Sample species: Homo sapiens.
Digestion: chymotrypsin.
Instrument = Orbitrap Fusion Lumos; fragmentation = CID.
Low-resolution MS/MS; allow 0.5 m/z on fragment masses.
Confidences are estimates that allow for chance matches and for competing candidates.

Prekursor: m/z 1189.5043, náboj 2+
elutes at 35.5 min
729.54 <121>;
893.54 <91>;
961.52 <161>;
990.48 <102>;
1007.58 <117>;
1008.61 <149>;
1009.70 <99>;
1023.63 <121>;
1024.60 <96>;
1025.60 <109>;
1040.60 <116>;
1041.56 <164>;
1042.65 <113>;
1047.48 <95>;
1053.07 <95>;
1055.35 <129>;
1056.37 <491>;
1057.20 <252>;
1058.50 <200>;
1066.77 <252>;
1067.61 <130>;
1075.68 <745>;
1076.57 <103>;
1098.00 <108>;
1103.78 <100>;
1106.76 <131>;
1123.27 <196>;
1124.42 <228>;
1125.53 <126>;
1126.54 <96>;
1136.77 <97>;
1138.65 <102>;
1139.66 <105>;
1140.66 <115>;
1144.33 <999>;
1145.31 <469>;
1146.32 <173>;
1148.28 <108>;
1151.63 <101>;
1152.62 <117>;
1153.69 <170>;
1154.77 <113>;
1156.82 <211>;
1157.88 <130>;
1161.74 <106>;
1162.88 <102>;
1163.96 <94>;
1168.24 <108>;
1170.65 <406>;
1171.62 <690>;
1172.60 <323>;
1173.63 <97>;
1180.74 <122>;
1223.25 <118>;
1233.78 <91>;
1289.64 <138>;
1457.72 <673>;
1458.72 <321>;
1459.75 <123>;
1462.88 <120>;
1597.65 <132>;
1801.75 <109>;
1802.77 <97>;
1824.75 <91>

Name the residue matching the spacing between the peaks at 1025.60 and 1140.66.
The gap comes to 115.06. The residue that fits is aspartate (D), residue mass 115.03.

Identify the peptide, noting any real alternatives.
KDVPNPNQDDDDDEGFSFNPL, 0.99

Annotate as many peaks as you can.
* 893.54 = b8
* 990.48 = b9-18
* 1008.61 = b9
* 1009.70 = b9 iso1
* 1025.60 = y9
* 1075.68 = b19^2
* 1140.66 = y10
* 1180.74 = precursor-18^2
* 1597.65 = b14
* 1801.75 = b16
* 1802.77 = b16 iso1
* 1824.75 = y16

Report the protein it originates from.
Nuclear cap-binding protein subunit 1 (NCBP1, Q09161), residues 522 to 542.

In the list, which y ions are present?
y9, y10 and y16.

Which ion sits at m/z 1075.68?
That's b19^2 at m/z 1075.68, in other words the first 19 residues (KDVPNPNQDDDDDEGFSFN), charge 2+.